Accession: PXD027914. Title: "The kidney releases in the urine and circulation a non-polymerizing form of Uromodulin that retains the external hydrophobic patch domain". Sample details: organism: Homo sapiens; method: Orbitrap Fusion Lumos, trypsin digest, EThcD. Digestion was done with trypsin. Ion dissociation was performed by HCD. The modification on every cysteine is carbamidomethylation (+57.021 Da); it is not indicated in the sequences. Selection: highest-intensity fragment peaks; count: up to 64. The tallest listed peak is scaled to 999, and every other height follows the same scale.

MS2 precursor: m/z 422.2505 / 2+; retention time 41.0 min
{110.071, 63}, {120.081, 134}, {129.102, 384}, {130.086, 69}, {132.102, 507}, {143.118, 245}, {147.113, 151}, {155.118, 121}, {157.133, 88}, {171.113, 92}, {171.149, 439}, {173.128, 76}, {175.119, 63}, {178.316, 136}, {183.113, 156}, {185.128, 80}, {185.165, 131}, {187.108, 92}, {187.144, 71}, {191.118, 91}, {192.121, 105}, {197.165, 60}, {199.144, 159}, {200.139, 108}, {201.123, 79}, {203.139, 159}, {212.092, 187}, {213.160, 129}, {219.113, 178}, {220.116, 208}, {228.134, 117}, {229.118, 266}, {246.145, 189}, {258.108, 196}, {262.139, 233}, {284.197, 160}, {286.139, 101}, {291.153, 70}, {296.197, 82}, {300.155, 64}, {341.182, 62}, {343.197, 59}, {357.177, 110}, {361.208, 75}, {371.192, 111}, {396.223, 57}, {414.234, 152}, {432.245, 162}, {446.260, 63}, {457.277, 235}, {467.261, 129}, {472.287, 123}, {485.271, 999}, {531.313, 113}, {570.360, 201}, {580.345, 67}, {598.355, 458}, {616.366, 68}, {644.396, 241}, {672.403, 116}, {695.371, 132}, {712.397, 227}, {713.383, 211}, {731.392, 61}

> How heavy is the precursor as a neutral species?
Neutral mass: 842.486 Da; formula: (m/z − 1.00728) × 2.

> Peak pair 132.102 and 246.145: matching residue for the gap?
The residue matching the gap of 114.043 is asparagine (N), residue mass 114.043.

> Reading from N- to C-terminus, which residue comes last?
Leucine or isoleucine, symbol L/I.

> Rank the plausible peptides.
  KVGEALNL 98%

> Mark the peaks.
m/z 132.102: y1
m/z 246.145: y2
m/z 414.234: b4
m/z 485.271: b5
m/z 598.355: b6
m/z 712.397: b7
m/z 228.134: y2-H2O
m/z 229.118: y2-NH3
m/z 396.223: b4-H2O
m/z 467.261: b5-H2O
m/z 580.345: b6-H2O
m/z 695.371: b7-NH3
m/z 457.277: a5
m/z 570.360: a6
m/z 258.108: int(GEA)
m/z 286.139: int(VGE)
m/z 357.177: int(VGEA)
m/z 371.192: int(GEAL)

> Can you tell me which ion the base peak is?
Ion b5 is the peak at m/z 485.271: the first 5 residues (KVGEA), charge 1+.